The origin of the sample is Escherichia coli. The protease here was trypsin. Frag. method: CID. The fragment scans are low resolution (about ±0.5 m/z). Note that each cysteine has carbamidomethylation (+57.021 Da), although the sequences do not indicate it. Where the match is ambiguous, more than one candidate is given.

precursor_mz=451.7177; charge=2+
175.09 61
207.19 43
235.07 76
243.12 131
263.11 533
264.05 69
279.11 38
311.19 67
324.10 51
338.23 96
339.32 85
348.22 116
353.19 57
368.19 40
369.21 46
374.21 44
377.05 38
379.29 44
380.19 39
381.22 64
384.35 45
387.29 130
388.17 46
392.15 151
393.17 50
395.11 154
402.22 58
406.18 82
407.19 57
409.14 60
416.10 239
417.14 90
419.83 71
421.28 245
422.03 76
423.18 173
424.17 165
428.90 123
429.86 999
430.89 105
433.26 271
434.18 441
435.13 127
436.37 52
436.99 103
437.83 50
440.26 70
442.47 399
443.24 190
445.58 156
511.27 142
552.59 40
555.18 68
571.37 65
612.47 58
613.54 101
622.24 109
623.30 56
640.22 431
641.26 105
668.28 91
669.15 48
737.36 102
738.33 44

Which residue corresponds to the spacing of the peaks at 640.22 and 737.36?
Spacing 97.14 -> proline (P), residue mass 97.05.

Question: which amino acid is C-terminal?
Phenylalanine (F)

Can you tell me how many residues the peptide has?
7 residues.

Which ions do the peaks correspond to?
263.11 y2 | 392.15 y3 | 555.18 y4 | 668.28 y5 | 235.07 b2 | 348.22 b3 | 511.27 b4 | 640.22 b5 | 737.36 b6 | 374.21 y3-H2O | 622.24 b5-H2O | 207.19 a2 | 442.47 parent-H2O^2+ | 393.17 y3 isotope | 623.30 b5-H2O isotope | 641.26 b5 isotope | 669.15 y5 isotope | 738.33 b6 isotope

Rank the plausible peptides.
SFIYEPF
Conf.: confident

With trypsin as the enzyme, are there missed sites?
Zero.

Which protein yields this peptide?
Signal peptidase I (lepB, P00803), residues 79 to 85.

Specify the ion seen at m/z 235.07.
At m/z 235.07 the ion is b2, which denotes the first 2 residues (SF), charge 1+.